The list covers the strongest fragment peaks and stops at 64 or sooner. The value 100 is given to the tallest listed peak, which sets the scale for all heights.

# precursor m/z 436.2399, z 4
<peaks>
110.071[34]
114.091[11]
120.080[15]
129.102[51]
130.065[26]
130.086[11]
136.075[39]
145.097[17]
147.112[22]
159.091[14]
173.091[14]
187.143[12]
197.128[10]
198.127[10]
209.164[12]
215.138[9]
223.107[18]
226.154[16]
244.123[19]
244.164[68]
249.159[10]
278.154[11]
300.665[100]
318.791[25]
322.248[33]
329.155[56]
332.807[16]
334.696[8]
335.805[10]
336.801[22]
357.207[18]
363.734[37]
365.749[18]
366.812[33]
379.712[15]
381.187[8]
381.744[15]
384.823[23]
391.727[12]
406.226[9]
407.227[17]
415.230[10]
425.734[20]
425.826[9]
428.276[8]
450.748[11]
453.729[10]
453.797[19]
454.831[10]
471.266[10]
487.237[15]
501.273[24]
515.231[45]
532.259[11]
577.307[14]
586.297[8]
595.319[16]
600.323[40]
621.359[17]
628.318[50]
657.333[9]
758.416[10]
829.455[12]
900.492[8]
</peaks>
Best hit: GDRWILTAAHTLYPK - leaning; alternatively GDRWILTAAHTIYPK - doubtful
These differ only by I and L, which have the same mass.
Neutral mass: 1740.930 Da
Peak identities (best match): y1 147.112, y2 244.164, y3 407.227, y5 621.359, y6 758.416, y6^2+ 379.712, y7 829.455, y7^2+ 415.230, y8 900.492, y8^2+ 450.748, y9^2+ 501.273, b3 329.155, b4 515.231, b5 628.318, y1-18 129.102, y1-17 130.086, y2-18 226.154, y7-18^2+ 406.226, a4 487.237, a5 600.323, int(TAAH) 381.187, H immonium 110.071, Y immonium 136.075, W immonium 159.091

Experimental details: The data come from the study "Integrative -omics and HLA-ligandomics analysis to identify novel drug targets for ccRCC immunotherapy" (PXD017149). The sample analysed here came from Homo sapiens. HLA ligandomics of clear cell renal cell carcinoma tumors, paired non-tumor kidney tissue and benign tissues was used to find tumor-exclusive HLA-presented peptides. These were intersected with ccRCC-enriched pathway genes from transcriptomics to propose immunotherapy targets. There was no protease digestion in this experiment. The mass spectrometer used was LTQ Orbitrap, with HCD as the fragmentation method.